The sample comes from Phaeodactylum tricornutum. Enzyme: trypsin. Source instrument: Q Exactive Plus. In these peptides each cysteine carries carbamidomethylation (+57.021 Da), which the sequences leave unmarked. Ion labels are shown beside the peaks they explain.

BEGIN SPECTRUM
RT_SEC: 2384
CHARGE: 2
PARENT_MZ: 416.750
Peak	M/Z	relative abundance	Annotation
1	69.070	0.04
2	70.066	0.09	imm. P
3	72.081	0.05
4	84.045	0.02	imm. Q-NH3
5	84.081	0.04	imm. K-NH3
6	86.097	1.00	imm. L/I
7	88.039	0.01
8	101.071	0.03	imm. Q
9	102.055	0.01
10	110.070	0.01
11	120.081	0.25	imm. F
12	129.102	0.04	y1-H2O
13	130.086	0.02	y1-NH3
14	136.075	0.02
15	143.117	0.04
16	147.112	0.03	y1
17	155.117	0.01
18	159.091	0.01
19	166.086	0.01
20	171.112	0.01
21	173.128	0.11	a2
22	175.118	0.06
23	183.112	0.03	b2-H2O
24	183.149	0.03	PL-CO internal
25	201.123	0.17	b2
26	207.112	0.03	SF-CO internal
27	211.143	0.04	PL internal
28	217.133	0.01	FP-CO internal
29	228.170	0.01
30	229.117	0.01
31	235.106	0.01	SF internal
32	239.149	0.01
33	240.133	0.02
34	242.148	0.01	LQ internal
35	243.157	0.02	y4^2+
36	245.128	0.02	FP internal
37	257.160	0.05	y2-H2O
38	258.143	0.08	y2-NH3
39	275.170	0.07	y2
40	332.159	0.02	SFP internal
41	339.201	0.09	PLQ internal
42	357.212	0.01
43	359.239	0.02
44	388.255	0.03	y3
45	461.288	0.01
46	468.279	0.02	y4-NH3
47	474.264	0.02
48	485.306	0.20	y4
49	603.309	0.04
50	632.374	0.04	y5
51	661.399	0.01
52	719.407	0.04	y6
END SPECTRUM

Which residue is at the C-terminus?
It is lysine (K).

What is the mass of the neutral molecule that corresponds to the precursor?
831.485 Da, i.e. (m/z − 1.00728) × 2.

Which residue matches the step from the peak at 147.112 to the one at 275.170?
The residue mass of glutamine (Q) is 128.059, which matches the gap of 128.058.

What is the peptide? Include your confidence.
- ISFPLQK - 99%

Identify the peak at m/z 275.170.
The peak at m/z 275.170 is y2: the last 2 residues (QK), charge 1+.

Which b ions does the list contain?
b2.

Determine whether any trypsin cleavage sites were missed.
Missed sites: 0.